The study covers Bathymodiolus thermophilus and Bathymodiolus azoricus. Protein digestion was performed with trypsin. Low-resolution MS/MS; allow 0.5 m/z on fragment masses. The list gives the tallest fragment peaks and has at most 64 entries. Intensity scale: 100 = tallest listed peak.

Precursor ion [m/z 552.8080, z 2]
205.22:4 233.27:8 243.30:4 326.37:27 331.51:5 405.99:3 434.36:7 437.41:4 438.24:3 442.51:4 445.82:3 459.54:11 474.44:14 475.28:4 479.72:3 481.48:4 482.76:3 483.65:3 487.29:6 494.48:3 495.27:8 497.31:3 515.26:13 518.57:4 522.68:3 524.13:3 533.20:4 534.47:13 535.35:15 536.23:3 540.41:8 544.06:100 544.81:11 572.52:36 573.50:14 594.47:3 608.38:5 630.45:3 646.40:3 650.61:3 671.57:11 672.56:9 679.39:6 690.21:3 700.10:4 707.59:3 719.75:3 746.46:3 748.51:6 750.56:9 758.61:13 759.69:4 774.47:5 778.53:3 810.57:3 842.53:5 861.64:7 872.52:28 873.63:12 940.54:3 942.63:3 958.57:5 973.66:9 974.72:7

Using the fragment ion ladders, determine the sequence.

The precursor ion (m/z 552.8080, charge 2+) has a neutral mass of 1103.601 Da.

y series, C-terminal end first, starting from the mass of water plus a proton (19.018):
y? 459.54: +440.52 = an open gap
y? 572.52: +112.98 = L/I
y? 671.57: +99.05 = V
y? 758.61: +87.04 = S
y? 872.52: +113.91 = N
y? 973.66: +101.14 = T
Mass difference, last y ion to MH+: 130.95 = M

b ions: N-terminus first, starting mass one proton (1.007):
b2 233.27: +232.26 = maybe C + E, or M + T; order not shown
b4 434.36: +201.09 = maybe N + S; order not shown
b6 646.40: +212.04 = maybe D + P, or L/I + V; order not shown
b7 774.47: +128.07 = K/Q
b9 958.57: +184.10 = maybe A + L/I, or P + S; order not shown
What remains between the final b ion and the whole peptide (MH+, less water)? 128.03 = K/Q

Partial sequence: MTNSVL(K/Q){184.10}(K/Q). Mass does not tell L from I, so L stands for either.

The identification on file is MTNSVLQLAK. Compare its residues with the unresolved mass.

Gap 184.10 -> LA (184.121)
The whole peptide comes to 1103.601 Da, against 1103.601 measured.

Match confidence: 0.99
Explained peaks: a2 = 205.22; b2 = 233.27; b4 = 434.36; y4 = 459.54; b5-18 = 515.26; precursor-18^2+ = 544.06; y5 = 572.52; y5 isotope = 573.50; b6 = 646.40; y6 = 671.57; a7 = 746.46; y7 = 758.61; y7 isotope = 759.69; b7 = 774.47; y8 = 872.52; y8 isotope = 873.63; b9-18 = 940.54; b9 = 958.57; y9 = 973.66; y9 isotope = 974.72